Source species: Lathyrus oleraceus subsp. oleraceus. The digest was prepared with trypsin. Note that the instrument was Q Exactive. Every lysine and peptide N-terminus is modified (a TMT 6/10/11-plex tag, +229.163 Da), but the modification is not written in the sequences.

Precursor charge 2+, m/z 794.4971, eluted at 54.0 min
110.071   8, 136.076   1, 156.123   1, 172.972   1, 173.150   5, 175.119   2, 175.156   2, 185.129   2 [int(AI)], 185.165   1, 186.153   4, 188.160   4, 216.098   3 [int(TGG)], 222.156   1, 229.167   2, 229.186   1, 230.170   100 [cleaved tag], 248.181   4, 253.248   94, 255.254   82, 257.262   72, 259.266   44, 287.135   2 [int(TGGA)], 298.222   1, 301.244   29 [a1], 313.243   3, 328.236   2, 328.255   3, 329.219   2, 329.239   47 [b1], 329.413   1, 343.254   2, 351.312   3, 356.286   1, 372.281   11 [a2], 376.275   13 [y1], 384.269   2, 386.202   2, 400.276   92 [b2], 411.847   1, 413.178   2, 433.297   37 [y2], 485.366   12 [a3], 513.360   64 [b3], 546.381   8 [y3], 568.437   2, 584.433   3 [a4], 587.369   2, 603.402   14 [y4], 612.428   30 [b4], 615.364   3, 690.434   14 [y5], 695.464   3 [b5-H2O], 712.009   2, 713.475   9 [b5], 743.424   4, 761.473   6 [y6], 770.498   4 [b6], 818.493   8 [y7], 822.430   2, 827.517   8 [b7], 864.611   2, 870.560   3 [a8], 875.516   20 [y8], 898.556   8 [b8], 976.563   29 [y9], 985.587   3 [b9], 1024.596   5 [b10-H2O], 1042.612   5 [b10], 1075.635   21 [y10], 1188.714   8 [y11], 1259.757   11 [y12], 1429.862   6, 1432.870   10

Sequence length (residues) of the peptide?
13 residues long.

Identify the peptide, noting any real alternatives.
VAIVTGGASGIGK (99%)

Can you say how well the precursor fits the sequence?
A theoretical m/z of 794.4953 puts the error at +2.2 ppm.

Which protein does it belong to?
Short-chain alcohol dehydrogenase A (sadA, Q76KV8, Pisum sativum), residues 26 to 38; number of other genes with the same peptide: 7.

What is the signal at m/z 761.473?
That's y6 at m/z 761.473, in other words the last 6 residues (ASGIGK), charge 1+.